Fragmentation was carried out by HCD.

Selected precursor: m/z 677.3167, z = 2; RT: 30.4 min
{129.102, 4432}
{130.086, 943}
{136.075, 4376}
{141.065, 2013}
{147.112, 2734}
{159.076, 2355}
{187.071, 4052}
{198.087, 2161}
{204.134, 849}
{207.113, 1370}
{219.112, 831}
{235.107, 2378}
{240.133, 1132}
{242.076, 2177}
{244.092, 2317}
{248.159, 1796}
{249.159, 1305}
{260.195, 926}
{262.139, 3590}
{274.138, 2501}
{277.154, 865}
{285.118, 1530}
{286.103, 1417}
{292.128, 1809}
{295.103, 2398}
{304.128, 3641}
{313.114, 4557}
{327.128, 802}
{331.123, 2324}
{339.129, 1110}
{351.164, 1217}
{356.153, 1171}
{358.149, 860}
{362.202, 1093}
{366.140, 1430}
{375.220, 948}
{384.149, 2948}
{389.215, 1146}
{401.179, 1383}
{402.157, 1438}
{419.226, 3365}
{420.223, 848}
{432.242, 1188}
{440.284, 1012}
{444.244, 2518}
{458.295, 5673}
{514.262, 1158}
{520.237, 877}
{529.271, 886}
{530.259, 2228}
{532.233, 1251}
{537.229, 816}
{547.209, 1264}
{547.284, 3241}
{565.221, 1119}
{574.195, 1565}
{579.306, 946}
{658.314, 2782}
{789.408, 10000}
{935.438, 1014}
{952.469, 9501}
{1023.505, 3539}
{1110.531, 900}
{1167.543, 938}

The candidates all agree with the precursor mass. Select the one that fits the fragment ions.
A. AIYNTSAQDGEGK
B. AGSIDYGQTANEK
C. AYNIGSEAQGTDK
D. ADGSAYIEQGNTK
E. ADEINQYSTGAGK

D, peptide ADGSAYIEQGNTK. Matched b and y ion counts: 2 for A, 1 for B, 3 for C, 15 for D and 4 for E.

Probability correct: 99%
Annotated peaks: y1 147.11, y2 248.16, y3 362.20, y4 419.23, y5 547.28, y7 789.41, y8 952.47, y9 1023.51, y10 1110.53, y11 1167.54, b2 187.07, b3 244.09, b4 331.12, b5 402.16, b6 565.22, y1-H2O 129.10, y1-NH3 130.09, y5-H2O 529.27, y5-NH3 530.26, y6-H2O 658.31, y8-NH3 935.44, b4-H2O 313.11, b5-H2O 384.15, b6-H2O 547.21, a2 159.08, a6 537.23, internal-AY-CO 207.11, internal-AY 235.11, internal-YI-CO 249.16, internal-YI 277.15, internal-QGNT 401.18, immonium Y 136.08